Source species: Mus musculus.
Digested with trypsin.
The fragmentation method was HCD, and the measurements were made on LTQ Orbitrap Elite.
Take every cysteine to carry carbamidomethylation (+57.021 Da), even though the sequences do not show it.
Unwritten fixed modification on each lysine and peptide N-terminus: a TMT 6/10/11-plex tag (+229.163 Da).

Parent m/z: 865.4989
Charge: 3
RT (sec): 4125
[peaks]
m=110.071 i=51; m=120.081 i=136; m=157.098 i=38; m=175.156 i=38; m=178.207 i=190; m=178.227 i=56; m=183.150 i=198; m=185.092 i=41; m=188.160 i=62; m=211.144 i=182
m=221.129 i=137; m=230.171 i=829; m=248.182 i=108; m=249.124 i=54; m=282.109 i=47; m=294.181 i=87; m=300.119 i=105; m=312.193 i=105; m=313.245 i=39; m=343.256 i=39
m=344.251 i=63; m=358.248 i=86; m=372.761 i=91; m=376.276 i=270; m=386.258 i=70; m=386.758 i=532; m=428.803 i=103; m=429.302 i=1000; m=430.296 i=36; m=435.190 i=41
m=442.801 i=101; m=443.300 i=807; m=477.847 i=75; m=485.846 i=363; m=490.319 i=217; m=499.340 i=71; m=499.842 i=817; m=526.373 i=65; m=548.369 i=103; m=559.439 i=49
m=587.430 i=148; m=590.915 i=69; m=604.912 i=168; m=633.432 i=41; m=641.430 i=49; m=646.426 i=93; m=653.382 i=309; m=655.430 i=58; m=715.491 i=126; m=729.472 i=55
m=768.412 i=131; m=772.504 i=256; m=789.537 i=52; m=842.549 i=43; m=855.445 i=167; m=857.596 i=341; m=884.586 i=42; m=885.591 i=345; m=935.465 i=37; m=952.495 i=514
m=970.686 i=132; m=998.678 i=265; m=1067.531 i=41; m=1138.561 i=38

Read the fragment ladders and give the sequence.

Precursor at m/z 865.4989 and 3+, hence neutral mass 2593.475 Da.

y ions: C-terminus first, starting mass water plus a proton (19.018):
y1 376.276: +357.258 = K(+229.16)
y2 490.319: +114.043 = N
y3 653.382: +163.063 = Y
y4 768.412: +115.030 = D
y5 855.445: +87.033 = S
y6 952.495: +97.050 = P
y7 1067.531: +115.036 = D
y8 1138.561: +71.030 = A
From the end of the y ladder to the whole peptide (MH+): 1455.92 = an unresolved gap

b ions in order from the N-terminus, measured from a proton (1.007):
b1 587.430: +586.423 = K(+229.16) with the terminal +229.16
b2 715.491: +128.061 = Q
b3 772.504: +57.013 = G
b4 885.591: +113.087 = L/I
b5 998.678: +113.087 = L/I

Across the two ladders, b 998.678 to the complement of y 1138.561: 458.25 = an unresolved gap

From these steps alone: KQGLL<gap 458.25>ADPSDYNK. Read L as L or I.

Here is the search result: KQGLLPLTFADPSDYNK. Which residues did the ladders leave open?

458.25: PLTF, 458.253 by calculation
Peptide mass: 2593.472 Da (calculated).

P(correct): 0.99
Marked peaks: 120.081 (imm(F)), 157.098 (internal PS-28), 183.150 (internal LP-28), 185.092 (internal PS), 211.144 (internal LP), 221.129 (internal TF-28), 230.171 (whole tag), 249.124 (internal TF), 282.109 (internal DPS-18), 294.181 (internal PLT-18), 300.119 (internal DPS), 312.193 (internal PLT), 358.248 (b2^2+), 376.276 (y1), 386.758 (b3^2+), 435.190 (internal TFAD), 443.300 (b4^2+), 490.319 (y2), 499.842 (b5^2+), 548.369 (b6^2+), 559.439 (a1), 587.430 (b1), 604.912 (b7^2+), 646.426 (b8-18^2+), 653.382 (y3), 655.430 (b8^2+), 715.491 (b2), 768.412 (y4), 772.504 (b3), 855.445 (y5), 857.596 (a4), 885.591 (b4), 935.465 (y6-17), 952.495 (y6), 970.686 (a5), 998.678 (b5), 1067.531 (y7), 1138.561 (y8)